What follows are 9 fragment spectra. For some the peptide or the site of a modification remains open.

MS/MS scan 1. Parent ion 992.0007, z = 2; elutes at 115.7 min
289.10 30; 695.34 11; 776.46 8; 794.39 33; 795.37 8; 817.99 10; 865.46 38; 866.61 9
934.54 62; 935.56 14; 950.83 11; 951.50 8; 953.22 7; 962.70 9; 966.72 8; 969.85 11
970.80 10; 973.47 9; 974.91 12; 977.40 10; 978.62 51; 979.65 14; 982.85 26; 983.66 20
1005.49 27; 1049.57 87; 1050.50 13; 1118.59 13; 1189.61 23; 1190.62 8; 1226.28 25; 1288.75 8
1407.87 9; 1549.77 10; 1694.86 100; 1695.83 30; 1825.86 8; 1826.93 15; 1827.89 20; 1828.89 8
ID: [TMTpro]-EC[Carbamidomethyl]TVALAPNFTAN[Deamidated]NR
How sure: 0.98
Formula: C78[13C]7H136N22[15N]2O28S
Organism: Homo sapiens
Order not fixed by the main ion series: C2-T3, P8-F10, T11-N13, N14-R15
Ion assignments:
289.10 30 "y2"; 695.34 11 "b3"; 776.46 8 "b4-H2O"; 794.39 33 "b4"; 795.37 8 "b4 iso1"; 817.99 10 "unassigned"; 865.46 38 "b5"; 866.61 9 "b5 iso1"
934.54 62 "y8"; 935.56 14 "y8 iso1"; 950.83 11 "unassigned"; 951.50 8 "unassigned"; 953.22 7 "unassigned"; 962.70 9 "unassigned"; 966.72 8 "unassigned"; 969.85 11 "unassigned"
970.80 10 "unassigned"; 973.47 9 "unassigned"; 974.91 12 "unassigned"; 977.40 10 "unassigned"; 978.62 51 "b6"; 979.65 14 "b6 iso1"; 982.85 26 "precursor-H2O^2+"; 983.66 20 "unassigned"
1005.49 27 "y9"; 1049.57 87 "b7"; 1050.50 13 "b7 iso1"; 1118.59 13 "y10"; 1189.61 23 "y11"; 1190.62 8 "y11 iso1"; 1226.28 25 "unassigned"; 1288.75 8 "y12"
1407.87 9 "b10"; 1549.77 10 "y14"; 1694.86 100 "b13"; 1695.83 30 "b13 iso1"; 1825.86 8 "unassigned"; 1826.93 15 "unassigned"; 1827.89 20 "unassigned"; 1828.89 8 "unassigned"

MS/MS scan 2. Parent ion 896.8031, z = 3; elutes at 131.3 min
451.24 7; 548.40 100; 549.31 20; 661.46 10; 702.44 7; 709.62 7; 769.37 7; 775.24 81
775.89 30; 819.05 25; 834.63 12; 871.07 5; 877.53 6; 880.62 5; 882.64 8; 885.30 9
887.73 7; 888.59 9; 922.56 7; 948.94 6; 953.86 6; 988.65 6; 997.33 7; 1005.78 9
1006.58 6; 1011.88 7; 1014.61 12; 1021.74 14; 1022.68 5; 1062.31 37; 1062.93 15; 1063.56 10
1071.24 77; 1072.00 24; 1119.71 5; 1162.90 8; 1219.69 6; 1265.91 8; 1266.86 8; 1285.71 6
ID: FSMPGFK[TMTpro]GEGPEVDMNLPK[TMTpro]
How sure: 0.90
Formula: C109[13C]14H192N24[15N]4O34S2
Organism: Homo sapiens
Order not fixed by the main ion series: F1-S2, M3-F6, K7-E9, G10-V13, D14-N16
Ion assignments:
451.24 7 "y1"; 548.40 100 "y2"; 549.31 20 "y2 iso1"; 661.46 10 "y3"; 702.44 7 "y10^2+"; 709.62 7 "unassigned"; 769.37 7 "unassigned"; 775.24 81 "y16^3+ or y4"
775.89 30 "unassigned"; 819.05 25 "y17^3+"; 834.63 12 "b13^2+"; 871.07 5 "unassigned"; 877.53 6 "unassigned"; 880.62 5 "unassigned"; 882.64 8 "unassigned"; 885.30 9 "unassigned"
887.73 7 "unassigned"; 888.59 9 "y5-H2O"; 922.56 7 "unassigned"; 948.94 6 "unassigned"; 953.86 6 "unassigned"; 988.65 6 "unassigned"; 997.33 7 "unassigned"; 1005.78 9 "b16-H2O^2+"
1006.58 6 "unassigned"; 1011.88 7 "y13^2+"; 1014.61 12 "b16^2+"; 1021.74 14 "y6"; 1022.68 5 "y6 iso1"; 1062.31 37 "b17-H2O^2+"; 1062.93 15 "unassigned"; 1063.56 10 "unassigned"
1071.24 77 "b17^2+"; 1072.00 24 "unassigned"; 1119.71 5 "b18^2+"; 1162.90 8 "unassigned"; 1219.69 6 "unassigned"; 1265.91 8 "unassigned"; 1266.86 8 "unassigned"; 1285.71 6 "b9"

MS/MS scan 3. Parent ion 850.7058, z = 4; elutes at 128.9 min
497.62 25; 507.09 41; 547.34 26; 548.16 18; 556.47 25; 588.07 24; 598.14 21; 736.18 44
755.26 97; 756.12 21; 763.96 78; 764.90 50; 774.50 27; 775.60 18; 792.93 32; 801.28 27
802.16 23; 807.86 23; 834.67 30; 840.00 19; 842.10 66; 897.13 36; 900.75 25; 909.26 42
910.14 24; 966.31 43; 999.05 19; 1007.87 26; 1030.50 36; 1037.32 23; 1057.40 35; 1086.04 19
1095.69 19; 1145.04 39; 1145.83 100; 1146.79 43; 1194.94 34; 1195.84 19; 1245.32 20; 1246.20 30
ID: [TMTpro]-LQVEHTVTEEITDVDLVHAQIH[Carbamidomethyl]VAEGR
How sure: 0.20
Lower-ranked matches: [TMTpro]-LQVEHTVTEEITDVDLVH[Carbamidomethyl]AQIHVAEGR [0.10]
Ion assignments under the best match:
497.62 25 "unassigned"; 507.09 41 "b6^2+"; 547.34 26 "unassigned"; 548.16 18 "unassigned"; 556.47 25 "b7^2+"; 588.07 24 "y10^2+"; 598.14 21 "unassigned"; 736.18 44 "b10^2+"
755.26 97 "unassigned"; 756.12 21 "unassigned"; 763.96 78 "y20^3+"; 764.90 50 "unassigned"; 774.50 27 "b4"; 775.60 18 "unassigned"; 792.93 32 "unassigned"; 801.28 27 "y14^2+"
802.16 23 "unassigned"; 807.86 23 "unassigned"; 834.67 30 "unassigned"; 840.00 19 "unassigned"; 842.10 66 "unassigned"; 897.13 36 "unassigned"; 900.75 25 "b13^2+"; 909.26 42 "y16^2+"
910.14 24 "unassigned"; 966.31 43 "unassigned"; 999.05 19 "unassigned"; 1007.87 26 "b15^2+"; 1030.50 36 "y18^2+"; 1037.32 23 "y9"; 1057.40 35 "unassigned"; 1086.04 19 "unassigned"
1095.69 19 "unassigned"; 1145.04 39 "y20^2+"; 1145.83 100 "unassigned"; 1146.79 43 "unassigned"; 1194.94 34 "y21^2+"; 1195.84 19 "unassigned"; 1245.32 20 "y22^2+"; 1246.20 30 "unassigned"

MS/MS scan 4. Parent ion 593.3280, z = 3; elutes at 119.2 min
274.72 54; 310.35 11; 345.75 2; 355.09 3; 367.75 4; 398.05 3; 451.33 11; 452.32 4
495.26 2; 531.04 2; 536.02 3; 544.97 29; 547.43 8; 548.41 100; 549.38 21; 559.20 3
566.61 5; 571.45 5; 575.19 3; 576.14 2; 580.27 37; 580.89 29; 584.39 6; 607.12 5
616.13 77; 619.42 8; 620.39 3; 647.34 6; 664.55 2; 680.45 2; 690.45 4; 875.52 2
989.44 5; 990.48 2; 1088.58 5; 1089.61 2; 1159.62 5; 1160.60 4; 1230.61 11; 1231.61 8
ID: ISMSEVDLNVAAPK[TMTpro]
How sure: 0.99
Formula: C71[13C]7H133N17[15N]2O25S
Organism: Homo sapiens
Order not fixed by the main ion series: I1-V6, D7-L8
Ion assignments:
274.72 54 "y2^2+ or b5^2+"; 310.35 11 "y3^2+"; 345.75 2 "unassigned"; 355.09 3 "unassigned"; 367.75 4 "unassigned"; 398.05 3 "unassigned"; 451.33 11 "y1"; 452.32 4 "unassigned"
495.26 2 "b9^2+"; 531.04 2 "unassigned"; 536.02 3 "unassigned"; 544.97 29 "b10^2+"; 547.43 8 "unassigned"; 548.41 100 "y2"; 549.38 21 "y2 iso1"; 559.20 3 "unassigned"
566.61 5 "y8^2+"; 571.45 5 "b11-H2O^2+"; 575.19 3 "unassigned"; 576.14 2 "unassigned"; 580.27 37 "b11^2+"; 580.89 29 "unassigned"; 584.39 6 "unassigned"; 607.12 5 "unassigned"
616.13 77 "y9^2+ or b12^2+"; 619.42 8 "y3"; 620.39 3 "y3 iso1"; 647.34 6 "b6"; 664.55 2 "b13^2+"; 680.45 2 "unassigned"; 690.45 4 "y4"; 875.52 2 "b8"
989.44 5 "b9"; 990.48 2 "b9 iso1"; 1088.58 5 "b10"; 1089.61 2 "b10 iso1"; 1159.62 5 "b11"; 1160.60 4 "b11 iso1"; 1230.61 11 "b12"; 1231.61 8 "b12 iso1"

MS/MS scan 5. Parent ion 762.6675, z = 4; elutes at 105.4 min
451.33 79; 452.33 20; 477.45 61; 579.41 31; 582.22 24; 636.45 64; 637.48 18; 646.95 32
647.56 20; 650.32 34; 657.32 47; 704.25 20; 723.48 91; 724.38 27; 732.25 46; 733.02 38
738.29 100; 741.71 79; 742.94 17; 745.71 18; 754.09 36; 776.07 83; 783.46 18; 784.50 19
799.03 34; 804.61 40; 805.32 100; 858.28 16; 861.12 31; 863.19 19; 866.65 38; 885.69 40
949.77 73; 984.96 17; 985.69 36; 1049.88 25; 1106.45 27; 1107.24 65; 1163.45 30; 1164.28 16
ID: [TMTpro]-SEK[TMTpro]PLEN[Deamidated]GTGFQAQDISGQK[TMTpro]
How sure: 0.95
Formula: C114[13C]21H218N28[15N]6O44
Organism: Homo sapiens
Order not fixed by the main ion series: S1-K3, P4-E6, N7-F11, Q14-D15
Ion assignments:
451.33 79 "y1"; 452.33 20 "y1 iso1"; 477.45 61 "b3^2+"; 579.41 31 "y2"; 582.22 24 "unassigned"; 636.45 64 "y3"; 637.48 18 "y3 iso1"; 646.95 32 "b6^2+"
647.56 20 "unassigned"; 650.32 34 "unassigned"; 657.32 47 "unassigned"; 704.25 20 "unassigned"; 723.48 91 "y4"; 724.38 27 "y4 iso1"; 732.25 46 "unassigned"; 733.02 38 "unassigned"
738.29 100 "unassigned"; 741.71 79 "unassigned"; 742.94 17 "unassigned"; 745.71 18 "unassigned"; 754.09 36 "unassigned"; 776.07 83 "unassigned"; 783.46 18 "b9^2+ or y12-H2O^2+"; 784.50 19 "unassigned"
799.03 34 "unassigned"; 804.61 40 "unassigned"; 805.32 100 "unassigned"; 858.28 16 "unassigned"; 861.12 31 "unassigned"; 863.19 19 "unassigned"; 866.65 38 "unassigned"; 885.69 40 "b11^2+"
949.77 73 "b12^2+"; 984.96 17 "b13^2+"; 985.69 36 "unassigned"; 1049.88 25 "unassigned"; 1106.45 27 "b15^2+"; 1107.24 65 "unassigned"; 1163.45 30 "b16^2+"; 1164.28 16 "unassigned"

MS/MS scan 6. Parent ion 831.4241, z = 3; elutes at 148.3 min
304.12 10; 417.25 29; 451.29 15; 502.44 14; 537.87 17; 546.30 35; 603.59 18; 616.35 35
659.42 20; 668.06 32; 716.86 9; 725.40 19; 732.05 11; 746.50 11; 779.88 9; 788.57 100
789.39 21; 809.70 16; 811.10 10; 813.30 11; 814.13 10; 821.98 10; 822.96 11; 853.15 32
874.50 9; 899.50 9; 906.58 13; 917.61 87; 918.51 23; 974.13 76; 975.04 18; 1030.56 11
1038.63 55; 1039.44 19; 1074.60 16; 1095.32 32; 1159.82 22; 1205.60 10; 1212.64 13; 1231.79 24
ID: [TMTpro]-EQALQEAMEQLEQ[Deamidated]LELER
How sure: 0.98
Formula: C99[13C]7H175N25[15N]2O39S
Organism: Homo sapiens
Order not fixed by the main ion series: E1-L4, L11-E12
Ion assignments:
304.12 10 "y2"; 417.25 29 "y3"; 451.29 15 "unassigned"; 502.44 14 "b6^2+"; 537.87 17 "b7^2+"; 546.30 35 "y4"; 603.59 18 "b8^2+"; 616.35 35 "b3-NH3"
659.42 20 "y5"; 668.06 32 "b9^2+"; 716.86 9 "unassigned"; 725.40 19 "unassigned"; 732.05 11 "b10^2+"; 746.50 11 "b4"; 779.88 9 "unassigned"; 788.57 100 "b11^2+ or y6"
789.39 21 "unassigned"; 809.70 16 "unassigned"; 811.10 10 "unassigned"; 813.30 11 "unassigned"; 814.13 10 "unassigned"; 821.98 10 "unassigned"; 822.96 11 "unassigned"; 853.15 32 "b12^2+"
874.50 9 "b5"; 899.50 9 "y7-H2O"; 906.58 13 "unassigned"; 917.61 87 "b13^2+ or y7"; 918.51 23 "unassigned"; 974.13 76 "b14^2+"; 975.04 18 "unassigned"; 1030.56 11 "y8"
1038.63 55 "b15^2+"; 1039.44 19 "unassigned"; 1074.60 16 "b7"; 1095.32 32 "b16^2+"; 1159.82 22 "b17^2+"; 1205.60 10 "b8"; 1212.64 13 "unassigned"; 1231.79 24 "unassigned"

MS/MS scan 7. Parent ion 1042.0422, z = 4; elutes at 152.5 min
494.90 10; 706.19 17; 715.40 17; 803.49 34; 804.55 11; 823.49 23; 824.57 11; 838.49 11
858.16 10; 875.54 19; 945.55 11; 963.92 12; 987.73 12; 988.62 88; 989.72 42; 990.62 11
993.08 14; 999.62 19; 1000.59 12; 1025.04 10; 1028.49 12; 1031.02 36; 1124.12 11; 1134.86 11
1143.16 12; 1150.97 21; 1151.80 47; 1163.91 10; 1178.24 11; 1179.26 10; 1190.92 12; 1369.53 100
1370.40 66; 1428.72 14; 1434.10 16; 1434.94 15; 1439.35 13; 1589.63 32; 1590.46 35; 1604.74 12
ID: [TMTpro]-QELSLLPLTEPAITANFSLFAPFGSGC[Carbamidomethyl]PVN[Deamidated]GQSQLR
How sure: 0.60
Lower-ranked matches: [TMTpro]-QELSLLPLTEPAITANFSLFAPFGSGC[Carbamidomethyl]PVNGQSQ[Deamidated]LR [0.10]; [TMTpro]-QELSLLPLTEPAITANFSLFAPFGSGC[Carbamidomethyl]PVNGQ[Deamidated]SQLR [0.10]
Ion assignments under the best match:
494.90 10 "b6^2+"; 706.19 17 "unassigned"; 715.40 17 "unassigned"; 803.49 34 "y7"; 804.55 11 "y7 iso1"; 823.49 23 "unassigned"; 824.57 11 "unassigned"; 838.49 11 "y16^2+"
858.16 10 "unassigned"; 875.54 19 "b5"; 945.55 11 "unassigned"; 963.92 12 "unassigned"; 987.73 12 "unassigned"; 988.62 88 "b6"; 989.72 42 "b6 iso1"; 990.62 11 "unassigned"
993.08 14 "unassigned"; 999.62 19 "y9"; 1000.59 12 "y9 iso1"; 1025.04 10 "unassigned"; 1028.49 12 "unassigned"; 1031.02 36 "unassigned"; 1124.12 11 "unassigned"; 1134.86 11 "unassigned"
1143.16 12 "unassigned"; 1150.97 21 "unassigned"; 1151.80 47 "unassigned"; 1163.91 10 "unassigned"; 1178.24 11 "y22^2+"; 1179.26 10 "unassigned"; 1190.92 12 "unassigned"; 1369.53 100 "y26^2+"
1370.40 66 "unassigned"; 1428.72 14 "b10"; 1434.10 16 "y27^2+"; 1434.94 15 "unassigned"; 1439.35 13 "unassigned"; 1589.63 32 "y30^2+"; 1590.46 35 "unassigned"; 1604.74 12 "y15"

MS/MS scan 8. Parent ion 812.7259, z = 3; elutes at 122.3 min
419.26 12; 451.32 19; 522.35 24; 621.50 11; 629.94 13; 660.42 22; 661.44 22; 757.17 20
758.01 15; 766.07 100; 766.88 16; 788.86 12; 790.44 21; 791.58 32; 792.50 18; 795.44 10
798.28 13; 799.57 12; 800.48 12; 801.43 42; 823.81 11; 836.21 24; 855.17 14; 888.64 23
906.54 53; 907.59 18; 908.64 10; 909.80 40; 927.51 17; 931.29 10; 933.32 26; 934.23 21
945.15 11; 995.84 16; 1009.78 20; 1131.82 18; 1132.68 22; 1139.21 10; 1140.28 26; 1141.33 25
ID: [TMTpro]-LIEMN[Deamidated]GGGTGC[Carbamidomethyl]NHELEMIR
How sure: 0.95
Formula: C94[13C]7H167N27[15N]2O34S3
Organism: Homo sapiens
Order not fixed by the main ion series: L1-E3, G6-T9, G10-N12, M17-I18
Ion assignments:
419.26 12 "y3"; 451.32 19 "unassigned"; 522.35 24 "unassigned"; 621.50 11 "unassigned"; 629.94 13 "y10^2+"; 660.42 22 "b3"; 661.44 22 "y5"; 757.17 20 "unassigned"
758.01 15 "unassigned"; 766.07 100 "y14^2+"; 766.88 16 "unassigned"; 788.86 12 "unassigned"; 790.44 21 "y6"; 791.58 32 "b4"; 792.50 18 "b4 iso1"; 795.44 10 "unassigned"
798.28 13 "unassigned"; 799.57 12 "unassigned"; 800.48 12 "unassigned"; 801.43 42 "unassigned"; 823.81 11 "b13^2+ or y15^2+"; 836.21 24 "unassigned"; 855.17 14 "unassigned"; 888.64 23 "unassigned"
906.54 53 "b5"; 907.59 18 "b5 iso1"; 908.64 10 "unassigned"; 909.80 40 "unassigned"; 927.51 17 "y7"; 931.29 10 "unassigned"; 933.32 26 "unassigned"; 934.23 21 "unassigned"
945.15 11 "b15^2+"; 995.84 16 "unassigned"; 1009.78 20 "b16^2+ or y18^2+"; 1131.82 18 "b18^2+"; 1132.68 22 "unassigned"; 1139.21 10 "unassigned"; 1140.28 26 "unassigned"; 1141.33 25 "unassigned"

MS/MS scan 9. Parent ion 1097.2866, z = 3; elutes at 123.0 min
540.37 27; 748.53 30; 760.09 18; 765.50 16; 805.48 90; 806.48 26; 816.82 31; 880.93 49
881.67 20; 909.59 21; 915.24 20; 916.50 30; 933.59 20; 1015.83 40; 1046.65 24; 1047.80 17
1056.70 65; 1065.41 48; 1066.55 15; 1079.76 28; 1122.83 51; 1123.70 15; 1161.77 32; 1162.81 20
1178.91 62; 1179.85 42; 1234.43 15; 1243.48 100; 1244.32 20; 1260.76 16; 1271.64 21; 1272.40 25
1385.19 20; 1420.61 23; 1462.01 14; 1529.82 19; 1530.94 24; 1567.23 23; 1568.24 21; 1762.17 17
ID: [TMTpro]-IK[TMTpro]GD[Carbamidomethyl]VPSVGLEGPDVDLQGPEAK[TMTpro]
How sure: 0.70
Ion assignments:
540.37 27 "b4^2+"; 748.53 30 "y4"; 760.09 18 "b9^2+"; 765.50 16 "y12^2+"; 805.48 90 "y5"; 806.48 26 "y5 iso1"; 816.82 31 "b10^2+"; 880.93 49 "b11^2+"
881.67 20 "unassigned"; 909.59 21 "b12^2+"; 915.24 20 "y15^2+"; 916.50 30 "unassigned"; 933.59 20 "y6"; 1015.83 40 "b14^2+"; 1046.65 24 "y7"; 1047.80 17 "y7 iso1"
1056.70 65 "y18^2+"; 1065.41 48 "b15^2+"; 1066.55 15 "unassigned"; 1079.76 28 "b4"; 1122.83 51 "b16^2+"; 1123.70 15 "unassigned"; 1161.77 32 "y8"; 1162.81 20 "y8 iso1"
1178.91 62 "b5"; 1179.85 42 "b5 iso1"; 1234.43 15 "b18-H2O^2+"; 1243.48 100 "b18^2+"; 1244.32 20 "unassigned"; 1260.76 16 "y9"; 1271.64 21 "b19^2+"; 1272.40 25 "unassigned"
1385.19 20 "b21^2+"; 1420.61 23 "b22^2+"; 1462.01 14 "b8"; 1529.82 19 "y12"; 1530.94 24 "unassigned"; 1567.23 23 "unassigned"; 1568.24 21 "unassigned"; 1762.17 17 "unassigned"

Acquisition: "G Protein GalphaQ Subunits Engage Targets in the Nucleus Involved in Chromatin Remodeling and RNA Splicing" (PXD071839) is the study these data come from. Species sampled: Homo sapiens. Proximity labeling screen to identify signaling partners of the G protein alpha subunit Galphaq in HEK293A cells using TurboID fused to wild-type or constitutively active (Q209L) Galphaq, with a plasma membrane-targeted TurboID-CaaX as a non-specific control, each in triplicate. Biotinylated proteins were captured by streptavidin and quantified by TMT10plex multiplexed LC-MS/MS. The sample: strain: HEK293A; material: cells; extract: streptavidin pulldown of biotinylated proteins; multiplexed conditions: Galphaq(Q209L)-TurboID, Galphaq(wild type)-TurboID, TurboID-CaaX control. Proteolytic enzyme: trypsin. Fragmentation was carried out by CID, with Orbitrap Fusion as the instrument. Low-resolution MS/MS; allow 0.5 m/z on fragment masses.